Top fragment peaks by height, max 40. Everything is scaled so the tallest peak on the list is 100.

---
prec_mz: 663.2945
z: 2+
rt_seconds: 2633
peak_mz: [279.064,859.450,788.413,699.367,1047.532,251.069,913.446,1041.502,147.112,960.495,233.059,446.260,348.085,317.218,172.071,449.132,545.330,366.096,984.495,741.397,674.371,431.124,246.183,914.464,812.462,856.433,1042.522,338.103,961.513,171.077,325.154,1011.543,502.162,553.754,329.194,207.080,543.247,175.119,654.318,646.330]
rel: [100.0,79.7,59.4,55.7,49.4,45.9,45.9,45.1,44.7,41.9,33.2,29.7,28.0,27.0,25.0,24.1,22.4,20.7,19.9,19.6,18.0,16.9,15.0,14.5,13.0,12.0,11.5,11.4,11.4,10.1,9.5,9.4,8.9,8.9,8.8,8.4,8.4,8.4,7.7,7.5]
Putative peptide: M(diox)DSTANEVEAVK
Estimated confidence: 85%
Mods: dioxidation on M1 | Cleavages seen: 10 of 11 | Stretches of unproven order: M1-D2
Peak annotations:
  147.112 y1
  246.183 y2
  251.069 a2
  279.064 b2
  317.218 y3
  338.103 a3
  348.085 b3-H2O
  366.096 b3
  446.260 y4
  449.132 b4-H2O
  545.330 y5
  674.371 y6
  788.413 y7
  859.450 y8
  960.495 y9
  1047.532 y10

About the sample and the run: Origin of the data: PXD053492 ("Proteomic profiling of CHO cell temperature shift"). organism=Cricetulus griseus. Sample conditions: strain: CHO-K1 (monoclonal antibody producing); material: cells; medium: SFM-II; treatment: temperature shift to 31 °C. The protein sample was treated with trypsin for digestion. Instrument: Orbitrap Eclipse; fragmentation: HCD.